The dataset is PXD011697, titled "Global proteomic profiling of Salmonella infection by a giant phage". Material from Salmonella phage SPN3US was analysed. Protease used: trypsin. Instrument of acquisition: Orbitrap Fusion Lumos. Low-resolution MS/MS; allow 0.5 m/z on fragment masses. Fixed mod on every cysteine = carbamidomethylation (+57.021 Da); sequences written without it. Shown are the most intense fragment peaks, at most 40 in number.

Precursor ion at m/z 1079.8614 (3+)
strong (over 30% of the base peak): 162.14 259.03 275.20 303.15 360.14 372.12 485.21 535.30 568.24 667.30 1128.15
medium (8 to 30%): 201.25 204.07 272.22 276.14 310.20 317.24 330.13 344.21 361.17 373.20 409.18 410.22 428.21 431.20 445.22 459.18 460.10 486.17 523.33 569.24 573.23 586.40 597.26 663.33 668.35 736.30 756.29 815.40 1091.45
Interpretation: [Delta:H(2)C(2)]-IYGVNYSISSACATSAHCIGNAVEQIQLGK [tentative, 40%] or anything else [tentative, 60%]
Neutral mass: 3236.562 Da
Peak identities: 204.07 [y2]; 317.24 [y3]; 445.22 [y4]; 815.40 [y7]; 303.15 [b2]; 360.14 [b3]; 459.18 [b4]; 573.23 [b5]; 736.30 [b6]; 428.21 [y4-NH3]; 275.20 [a2]; 431.20 [a4]; 361.17 [b3 iso1]